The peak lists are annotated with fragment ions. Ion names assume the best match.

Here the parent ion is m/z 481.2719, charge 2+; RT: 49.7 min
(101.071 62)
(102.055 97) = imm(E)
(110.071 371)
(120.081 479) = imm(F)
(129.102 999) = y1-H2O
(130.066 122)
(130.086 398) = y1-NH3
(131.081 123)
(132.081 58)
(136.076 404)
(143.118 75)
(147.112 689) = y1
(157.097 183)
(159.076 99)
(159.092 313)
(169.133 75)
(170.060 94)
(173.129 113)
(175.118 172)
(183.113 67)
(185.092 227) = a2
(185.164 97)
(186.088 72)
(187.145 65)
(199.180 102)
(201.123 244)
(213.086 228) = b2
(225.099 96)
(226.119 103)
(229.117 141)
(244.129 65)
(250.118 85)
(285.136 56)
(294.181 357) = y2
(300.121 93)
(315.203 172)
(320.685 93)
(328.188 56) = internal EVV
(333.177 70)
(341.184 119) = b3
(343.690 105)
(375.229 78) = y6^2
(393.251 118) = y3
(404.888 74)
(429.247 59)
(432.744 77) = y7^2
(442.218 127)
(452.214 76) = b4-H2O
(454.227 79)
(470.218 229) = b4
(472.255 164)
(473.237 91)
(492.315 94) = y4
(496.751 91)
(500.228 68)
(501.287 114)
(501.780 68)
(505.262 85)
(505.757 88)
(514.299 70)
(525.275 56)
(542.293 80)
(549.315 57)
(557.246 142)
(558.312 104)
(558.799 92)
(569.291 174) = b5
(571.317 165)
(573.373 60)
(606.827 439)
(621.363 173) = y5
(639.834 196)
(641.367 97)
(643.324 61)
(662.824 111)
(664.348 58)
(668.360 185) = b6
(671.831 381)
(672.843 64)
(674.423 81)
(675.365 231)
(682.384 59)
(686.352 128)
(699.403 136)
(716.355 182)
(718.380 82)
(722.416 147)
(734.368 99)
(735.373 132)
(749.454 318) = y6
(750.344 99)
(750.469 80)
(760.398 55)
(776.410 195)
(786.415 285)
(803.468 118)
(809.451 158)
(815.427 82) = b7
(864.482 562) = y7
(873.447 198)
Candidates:
1) PDKEVVFK [0.99]
PTMs: none
Precursor mass error: +1.3 ppm
Bonds covered: 7 of 7
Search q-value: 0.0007
Protein: MACPF domain-containing protein (DWX27_14115, A0AAQ0LNF1)
Residues: 40-47
Protein's organism: Bacteroides intestinalis
Cleavage: one end was not made by the enzyme

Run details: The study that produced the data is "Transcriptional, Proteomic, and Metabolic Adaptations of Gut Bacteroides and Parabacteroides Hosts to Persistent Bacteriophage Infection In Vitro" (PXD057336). Proteolysis was carried out with trypsin. Tandem mass spectra were obtained on Orbitrap Exploris 480 by means of HCD fragmentation.